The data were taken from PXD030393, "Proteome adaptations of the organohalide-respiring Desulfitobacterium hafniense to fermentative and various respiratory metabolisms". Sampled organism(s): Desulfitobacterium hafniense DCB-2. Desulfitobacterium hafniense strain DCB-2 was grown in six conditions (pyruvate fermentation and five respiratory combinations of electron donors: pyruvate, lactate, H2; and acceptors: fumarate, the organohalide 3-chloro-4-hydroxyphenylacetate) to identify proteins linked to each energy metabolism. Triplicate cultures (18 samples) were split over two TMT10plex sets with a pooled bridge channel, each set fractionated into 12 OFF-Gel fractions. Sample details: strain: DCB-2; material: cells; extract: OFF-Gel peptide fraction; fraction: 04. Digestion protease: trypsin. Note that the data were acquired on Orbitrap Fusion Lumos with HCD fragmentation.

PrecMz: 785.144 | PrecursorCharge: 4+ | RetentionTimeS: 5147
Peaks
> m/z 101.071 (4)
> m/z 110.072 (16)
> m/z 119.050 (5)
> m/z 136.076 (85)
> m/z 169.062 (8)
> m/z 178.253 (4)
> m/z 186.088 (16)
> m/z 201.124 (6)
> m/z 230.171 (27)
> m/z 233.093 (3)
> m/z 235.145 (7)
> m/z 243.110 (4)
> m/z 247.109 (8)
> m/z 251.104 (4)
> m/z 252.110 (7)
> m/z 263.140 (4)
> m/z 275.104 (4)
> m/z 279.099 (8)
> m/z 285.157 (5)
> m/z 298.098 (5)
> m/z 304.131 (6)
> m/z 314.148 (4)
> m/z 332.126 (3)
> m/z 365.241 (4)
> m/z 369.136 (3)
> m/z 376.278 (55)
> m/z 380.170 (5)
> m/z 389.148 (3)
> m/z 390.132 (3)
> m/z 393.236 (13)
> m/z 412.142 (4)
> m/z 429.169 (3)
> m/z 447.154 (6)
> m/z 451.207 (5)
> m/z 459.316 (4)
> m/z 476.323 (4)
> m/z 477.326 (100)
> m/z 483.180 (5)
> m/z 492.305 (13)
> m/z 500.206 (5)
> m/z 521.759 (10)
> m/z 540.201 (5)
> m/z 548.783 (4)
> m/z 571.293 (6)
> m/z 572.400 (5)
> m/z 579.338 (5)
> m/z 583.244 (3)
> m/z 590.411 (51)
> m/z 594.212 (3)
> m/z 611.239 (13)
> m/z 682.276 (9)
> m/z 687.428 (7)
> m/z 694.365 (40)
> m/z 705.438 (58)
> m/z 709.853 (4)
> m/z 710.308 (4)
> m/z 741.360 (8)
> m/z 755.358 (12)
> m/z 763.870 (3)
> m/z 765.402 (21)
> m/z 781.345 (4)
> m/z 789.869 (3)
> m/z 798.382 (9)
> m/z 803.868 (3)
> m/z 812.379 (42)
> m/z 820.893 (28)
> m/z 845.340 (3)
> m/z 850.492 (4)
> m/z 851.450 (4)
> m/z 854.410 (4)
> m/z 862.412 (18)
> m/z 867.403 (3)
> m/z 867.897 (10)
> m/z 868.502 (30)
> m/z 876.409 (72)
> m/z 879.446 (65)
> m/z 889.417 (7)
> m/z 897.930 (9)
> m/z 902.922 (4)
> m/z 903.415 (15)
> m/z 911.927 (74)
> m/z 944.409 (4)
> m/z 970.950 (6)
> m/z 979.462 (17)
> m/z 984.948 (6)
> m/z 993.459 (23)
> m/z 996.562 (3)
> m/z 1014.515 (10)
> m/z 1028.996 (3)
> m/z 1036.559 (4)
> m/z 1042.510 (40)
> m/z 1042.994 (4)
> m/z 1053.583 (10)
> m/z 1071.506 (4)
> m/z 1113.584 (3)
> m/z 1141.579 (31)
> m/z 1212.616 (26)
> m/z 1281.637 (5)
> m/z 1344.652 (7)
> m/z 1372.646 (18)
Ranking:
#1 [TMT6plex]-YVSDANYVAC[Carbamidomethyl]HNQAYVGQYDLTK[TMT6plex] (near certain)
Modifications: a TMT 6/10/11-plex tag on the N-terminus, carbamidomethylation on C10 and a TMT 6/10/11-plex tag on K23 | Chemical formula: C134[13C]8H211N33[15N]2O43S | Theoretical neutral mass: 3136.5330 Da | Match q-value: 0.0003 | Organism: Desulfitobacterium hafniense | Precursor neutral mass: 3136.547 Da | Order taken from the database: none
Explained peaks:
m/z 101.071: imm. Q
m/z 110.072: imm. H
m/z 136.076: imm. Y
m/z 186.088: int(AN)
m/z 230.171: whole tag
m/z 235.145: int(YV-CO)
m/z 243.110: int(NQ)
m/z 251.104: int(YD-CO)
m/z 252.110: int(HN)
m/z 263.140: int(YV)
m/z 279.099: int(YD)
m/z 285.157: int(VGQ)
m/z 298.098: int(C[Carbamidomethyl]H)
m/z 314.148: int(NQA)
m/z 365.241: a1+
m/z 369.136: int(AC[Carbamidomethyl]H)
m/z 376.278: y1+
m/z 380.170: int(HNQ)
m/z 393.236: b1+
m/z 412.142: int(C[Carbamidomethyl]HN)
m/z 451.207: int(HNQA)
m/z 459.316: y2-H2O+
m/z 477.326: y2+
m/z 483.180: int(AC[Carbamidomethyl]HN)
m/z 492.305: b2+
m/z 540.201: int(C[Carbamidomethyl]HNQ)
m/z 572.400: y3-H2O+
m/z 579.338: b3+
m/z 590.411: y3+
m/z 687.428: y4-H2O+
m/z 694.365: b4+
m/z 705.438: y4+
m/z 755.358: b11++
m/z 765.402: b5+
m/z 803.868: b12-NH3++
m/z 812.379: b12++
m/z 850.492: y5-H2O+
m/z 851.450: a6+
m/z 862.412: b6-NH3+
m/z 867.403: b13-H2O++
m/z 867.897: b13-NH3++
m/z 868.502: y5+
m/z 876.409: b13++
m/z 879.446: b6+
m/z 902.922: b14-H2O++
m/z 903.415: b14-NH3++
m/z 911.927: b14++
m/z 984.948: b15-NH3++
m/z 993.459: b15++
m/z 996.562: y6+
m/z 1014.515: a7+
m/z 1036.559: y7-NH3+
m/z 1042.510: b7+
m/z 1042.994: b16++
m/z 1053.583: y7+
m/z 1071.506: b17++
m/z 1113.584: a8+
m/z 1141.579: b8+
m/z 1212.616: b9+
m/z 1344.652: a10+
m/z 1372.646: b10+